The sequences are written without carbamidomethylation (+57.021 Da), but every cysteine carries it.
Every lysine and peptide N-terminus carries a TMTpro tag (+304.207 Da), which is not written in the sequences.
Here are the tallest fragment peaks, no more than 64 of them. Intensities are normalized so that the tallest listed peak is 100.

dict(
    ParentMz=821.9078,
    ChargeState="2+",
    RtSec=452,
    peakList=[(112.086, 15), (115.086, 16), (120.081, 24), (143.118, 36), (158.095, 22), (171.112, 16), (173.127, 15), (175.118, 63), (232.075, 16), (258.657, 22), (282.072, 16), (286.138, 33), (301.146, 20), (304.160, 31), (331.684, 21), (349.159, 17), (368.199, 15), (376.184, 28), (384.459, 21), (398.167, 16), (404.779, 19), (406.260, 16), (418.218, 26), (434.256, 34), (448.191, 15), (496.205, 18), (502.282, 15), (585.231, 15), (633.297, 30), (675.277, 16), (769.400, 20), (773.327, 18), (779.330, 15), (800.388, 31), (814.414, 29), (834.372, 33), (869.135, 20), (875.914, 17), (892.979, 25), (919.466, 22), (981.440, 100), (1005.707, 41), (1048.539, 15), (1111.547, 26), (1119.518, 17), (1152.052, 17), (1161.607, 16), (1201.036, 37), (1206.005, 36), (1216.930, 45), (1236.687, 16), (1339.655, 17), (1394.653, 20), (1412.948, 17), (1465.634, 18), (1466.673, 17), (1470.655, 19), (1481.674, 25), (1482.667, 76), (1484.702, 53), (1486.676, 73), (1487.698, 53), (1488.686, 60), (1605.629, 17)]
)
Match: ELDFAACVEER, very strong
Modified residues: only the fixed ones
Theoretical neutral mass: 1641.7993 Da
Precursor error: +1.1 ppm
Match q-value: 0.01
Protein's organism: Homo sapiens
Measured neutral mass: 1641.801 Da
Residues whose order the peaks leave open: L2-D3, A5-C7, V8-E9
Fragment annotation:
- 175.118: y1
- 304.160: y2
- 834.372: y7
- 981.440: y8
- 434.256: b1
- 1111.547: b7
- 1339.655: b9
- 675.277: y5-NH3
- 406.260: a1
- 376.184: int(LDF)
- 112.086: immonium R-NH3
- 120.081: immonium F

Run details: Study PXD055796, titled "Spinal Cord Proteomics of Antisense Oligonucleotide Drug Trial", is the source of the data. Organism: Homo sapiens. Conditions of this sample: run type: fraction series; material: spinal cord tissue; extract: high-pH reversed-phase peptide fraction; fraction: 43. Digested with trypsin. Mass spectrometer Orbitrap Astral, fragmentation HCD.